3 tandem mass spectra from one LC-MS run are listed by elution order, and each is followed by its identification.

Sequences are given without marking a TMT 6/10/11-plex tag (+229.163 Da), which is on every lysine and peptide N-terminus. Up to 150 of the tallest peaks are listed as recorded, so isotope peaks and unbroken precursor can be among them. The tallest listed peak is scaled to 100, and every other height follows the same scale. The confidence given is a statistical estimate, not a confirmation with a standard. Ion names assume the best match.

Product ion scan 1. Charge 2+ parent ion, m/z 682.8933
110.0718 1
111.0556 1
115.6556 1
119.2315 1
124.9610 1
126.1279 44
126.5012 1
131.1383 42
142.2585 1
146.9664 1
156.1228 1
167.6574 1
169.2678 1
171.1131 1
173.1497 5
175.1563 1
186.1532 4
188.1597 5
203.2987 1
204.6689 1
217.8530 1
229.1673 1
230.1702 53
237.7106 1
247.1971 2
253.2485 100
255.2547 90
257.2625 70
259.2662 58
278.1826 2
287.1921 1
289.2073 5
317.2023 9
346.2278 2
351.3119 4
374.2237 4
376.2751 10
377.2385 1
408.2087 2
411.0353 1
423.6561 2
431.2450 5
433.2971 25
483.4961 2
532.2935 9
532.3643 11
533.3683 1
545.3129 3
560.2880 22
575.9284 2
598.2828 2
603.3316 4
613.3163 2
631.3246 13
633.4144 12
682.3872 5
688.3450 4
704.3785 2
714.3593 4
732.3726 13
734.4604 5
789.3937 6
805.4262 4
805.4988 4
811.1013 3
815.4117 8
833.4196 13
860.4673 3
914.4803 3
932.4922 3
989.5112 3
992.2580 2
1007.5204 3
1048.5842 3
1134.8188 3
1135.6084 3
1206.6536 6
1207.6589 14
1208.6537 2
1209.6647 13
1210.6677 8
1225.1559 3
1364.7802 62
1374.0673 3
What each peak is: y1 = 376.28 | y2 = 433.30 | y3 = 532.36 | y4 = 633.41 | y5 = 734.46 | y6 = 805.50 | y9 = 1048.58 | b1 = 317.20 | b2 = 374.22 | b3 = 431.25 | b4 = 560.29 | b5 = 631.32 | b6 = 732.37 | b7 = 833.42 | b8 = 932.49 | b9 = 989.51 | b5-18 = 613.32 | b6-18 = 714.36 | b7-18 = 815.41 | b8-18 = 914.48 | a1 = 289.21 | a2 = 346.23 | a4 = 532.29 | a5 = 603.33 | a6 = 704.38 | a7 = 805.43 | parent = 1364.78 | intact tag = 230.17 | tag reporter = 126.13 | tag reporter = 131.14 | y3+i = 533.37
Suggested sequence: SGGEATTVGK, probability 99%
PTMs: only the fixed ones
Monoisotopic mass: 1363.7713 Da
Bonds covered: 9 of 9

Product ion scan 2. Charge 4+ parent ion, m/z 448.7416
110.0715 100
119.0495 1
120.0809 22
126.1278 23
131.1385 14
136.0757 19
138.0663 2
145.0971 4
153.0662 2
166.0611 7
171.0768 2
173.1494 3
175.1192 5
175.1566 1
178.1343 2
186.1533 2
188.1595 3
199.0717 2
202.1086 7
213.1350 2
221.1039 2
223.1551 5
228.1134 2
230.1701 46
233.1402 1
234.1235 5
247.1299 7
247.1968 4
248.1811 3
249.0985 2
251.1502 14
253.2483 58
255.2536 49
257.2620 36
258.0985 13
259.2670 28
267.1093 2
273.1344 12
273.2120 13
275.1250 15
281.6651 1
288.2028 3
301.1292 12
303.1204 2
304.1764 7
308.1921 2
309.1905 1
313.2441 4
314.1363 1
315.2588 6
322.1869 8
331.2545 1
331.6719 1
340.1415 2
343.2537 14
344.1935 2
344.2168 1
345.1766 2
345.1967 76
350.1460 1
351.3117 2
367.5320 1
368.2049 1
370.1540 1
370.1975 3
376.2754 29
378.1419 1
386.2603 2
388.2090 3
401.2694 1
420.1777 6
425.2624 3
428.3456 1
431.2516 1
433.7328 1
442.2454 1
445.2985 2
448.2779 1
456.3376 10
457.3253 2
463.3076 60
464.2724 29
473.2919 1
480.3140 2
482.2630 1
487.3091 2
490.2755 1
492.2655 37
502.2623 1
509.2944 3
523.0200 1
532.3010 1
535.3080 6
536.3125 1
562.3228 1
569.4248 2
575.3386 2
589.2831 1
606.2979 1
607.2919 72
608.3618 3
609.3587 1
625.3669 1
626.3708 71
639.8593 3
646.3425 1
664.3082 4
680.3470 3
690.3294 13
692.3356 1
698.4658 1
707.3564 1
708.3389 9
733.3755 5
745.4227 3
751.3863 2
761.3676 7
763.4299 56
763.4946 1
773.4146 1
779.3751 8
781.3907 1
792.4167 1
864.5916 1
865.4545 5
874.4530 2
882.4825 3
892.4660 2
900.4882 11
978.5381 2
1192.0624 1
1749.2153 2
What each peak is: y1 = 376.28 | y2 = 463.31 | y3 = 626.37 | y4 = 763.43 | y5 = 900.49 | b1 = 345.20 | b2 = 492.27 | b3 = 607.29 | b4 = 708.34 | b5 = 779.38 | b6 = 892.47 | y2-18 = 445.30 | y2-18^2 = 223.16 | y3-18 = 608.36 | y4-18 = 745.42 | y5-18 = 882.48 | b3-18 = 589.28 | b4-18 = 690.33 | b5-18 = 761.37 | b6-18 = 874.45 | a2 = 464.27 | a4 = 680.35 | a5 = 751.39 | internal HH-28 = 247.13 | internal IH = 251.15 | internal HY-28 = 273.13 | internal HH = 275.13 | internal HY = 301.13 | internal AIH = 322.19 | internal IHH = 388.21 | immonium H = 110.07 | immonium F = 120.08 | immonium Y = 136.08 | intact tag = 230.17 | tag reporter = 126.13 | tag reporter = 131.14
Suggested sequence: DFDTAIHHYSK, probability 99%
PTMs: only the fixed ones
Monoisotopic mass: 1790.9357 Da
Bonds covered: 10 of 10

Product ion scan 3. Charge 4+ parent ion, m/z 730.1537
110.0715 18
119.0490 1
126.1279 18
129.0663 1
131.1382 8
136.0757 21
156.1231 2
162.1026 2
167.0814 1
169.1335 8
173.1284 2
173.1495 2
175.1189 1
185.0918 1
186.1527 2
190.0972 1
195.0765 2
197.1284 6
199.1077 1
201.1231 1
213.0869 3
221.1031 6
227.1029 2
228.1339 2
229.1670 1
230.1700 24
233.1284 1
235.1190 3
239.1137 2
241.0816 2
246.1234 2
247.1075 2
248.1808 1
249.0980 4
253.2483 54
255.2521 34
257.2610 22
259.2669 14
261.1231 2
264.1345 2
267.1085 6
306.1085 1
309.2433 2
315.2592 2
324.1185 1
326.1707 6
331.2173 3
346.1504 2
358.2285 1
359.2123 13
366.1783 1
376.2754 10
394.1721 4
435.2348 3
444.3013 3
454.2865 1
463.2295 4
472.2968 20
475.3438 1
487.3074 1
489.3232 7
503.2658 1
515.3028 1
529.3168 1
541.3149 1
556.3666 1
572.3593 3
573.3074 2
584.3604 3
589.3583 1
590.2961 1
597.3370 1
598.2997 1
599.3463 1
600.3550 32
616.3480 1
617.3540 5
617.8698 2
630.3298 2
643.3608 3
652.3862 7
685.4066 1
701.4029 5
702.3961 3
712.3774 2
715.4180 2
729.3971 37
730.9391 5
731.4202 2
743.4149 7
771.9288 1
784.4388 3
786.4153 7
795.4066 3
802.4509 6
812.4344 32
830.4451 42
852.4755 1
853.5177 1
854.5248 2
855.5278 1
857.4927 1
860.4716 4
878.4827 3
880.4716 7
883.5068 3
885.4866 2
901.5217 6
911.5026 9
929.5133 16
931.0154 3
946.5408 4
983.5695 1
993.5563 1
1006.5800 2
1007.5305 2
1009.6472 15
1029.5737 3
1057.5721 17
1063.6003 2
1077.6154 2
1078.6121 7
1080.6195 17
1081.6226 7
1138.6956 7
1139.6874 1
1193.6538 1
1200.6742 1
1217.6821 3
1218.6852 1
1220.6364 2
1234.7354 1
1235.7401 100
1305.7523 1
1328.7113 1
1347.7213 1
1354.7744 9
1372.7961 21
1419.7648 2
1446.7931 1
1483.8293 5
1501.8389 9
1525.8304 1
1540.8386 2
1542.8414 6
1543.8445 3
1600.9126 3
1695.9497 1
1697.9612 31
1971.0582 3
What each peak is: y1 = 376.28 | y3 = 652.39 | y4 = 1009.65 | y5 = 1138.70 | y6 = 1235.74 | y7 = 1372.80 | y8 = 1501.84 | y9 = 1600.91 | y10 = 1697.96 | y11^2 = 931.02 | b1 = 359.21 | b2 = 472.30 | b3 = 600.36 | b5 = 830.45 | b6 = 929.51 | b7 = 1057.57 | b8 = 1220.64 | y2-18 = 487.31 | y8-18 = 1483.83 | y12-18 = 1971.06 | b2-18 = 454.29 | b4-17 = 712.38 | b5-18 = 812.43 | b6-18 = 911.50 | a1 = 331.22 | a2 = 444.30 | a3 = 572.36 | a5 = 802.45 | a6 = 901.52 | a7 = 1029.57 | internal PV-28 = 169.13 | internal TV-28 = 173.13 | internal PV = 197.13 | internal PE-28 = 199.11 | internal TV = 201.12 | internal PE = 227.10 | internal VQ = 228.13 | internal YP-28 = 233.13 | internal HP = 235.12 | internal EH-28 = 239.11 | internal EH-18 = 249.10 | internal YP = 261.12 | internal EH = 267.11 | internal PVE = 326.17 | internal VEH = 366.18 | internal PVEH = 463.23 | internal PEK = 584.36 | internal PEKFE = 860.47 | immonium H = 110.07 | immonium Y = 136.08 | intact tag = 230.17 | tag reporter = 126.13 | tag reporter = 131.14
Suggested sequence: ELQETVQYPVEHPEKFEK, probability 98%
PTMs: only the fixed ones
Monoisotopic mass: 2916.5842 Da
Bonds covered: 15 of 17

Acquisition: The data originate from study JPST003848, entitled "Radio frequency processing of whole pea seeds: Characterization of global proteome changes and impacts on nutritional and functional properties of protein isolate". Sample: Lathyrus oleraceus subsp. oleraceus. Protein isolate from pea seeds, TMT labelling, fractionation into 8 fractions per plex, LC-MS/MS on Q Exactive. The sample: material: seed protein isolate. The protein sample was treated with trypsin for digestion. MS/MS acquired on Q Exactive.